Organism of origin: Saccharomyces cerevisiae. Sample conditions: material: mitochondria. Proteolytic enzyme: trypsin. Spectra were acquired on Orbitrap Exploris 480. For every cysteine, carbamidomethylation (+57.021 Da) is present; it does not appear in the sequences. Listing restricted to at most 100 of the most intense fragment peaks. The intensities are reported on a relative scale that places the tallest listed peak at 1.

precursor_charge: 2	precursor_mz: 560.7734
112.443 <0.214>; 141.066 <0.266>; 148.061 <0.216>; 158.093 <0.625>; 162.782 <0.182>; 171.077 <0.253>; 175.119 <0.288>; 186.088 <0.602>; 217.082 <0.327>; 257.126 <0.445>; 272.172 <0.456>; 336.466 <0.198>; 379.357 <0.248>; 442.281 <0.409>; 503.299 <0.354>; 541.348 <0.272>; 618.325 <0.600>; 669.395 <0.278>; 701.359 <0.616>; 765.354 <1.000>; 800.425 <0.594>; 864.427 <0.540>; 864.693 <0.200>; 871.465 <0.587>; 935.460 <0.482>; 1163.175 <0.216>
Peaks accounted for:
m/z 158.093: a2
m/z 175.119: y1
m/z 186.088: b2
m/z 257.126: b3
m/z 503.299: y4
m/z 618.325: y5
m/z 701.359: y6-64
m/z 765.354: y6
m/z 800.425: y7-64
m/z 864.427: y7
m/z 871.465: y8-64
m/z 935.460: y8
Assignment: NAAVM(+15.99)DLQSR, confident
PTMs: oxidation on M5 | Theoretical neutral mass: 1119.5343 Da | Precursor mass error: -1.8 ppm | Share of listed intensity explained: 64% | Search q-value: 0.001 | Source protein: Cytochrome c oxidase subunit 5A, mitochondrial (COX5A, P00424) | Protein positions: 28-37 | Taxon: Saccharomyces cerevisiae | Observed mass: 1119.532 Da | Specificity: one end was not made by the enzyme | Order not shown by the fragments: N1-A2, L7-S9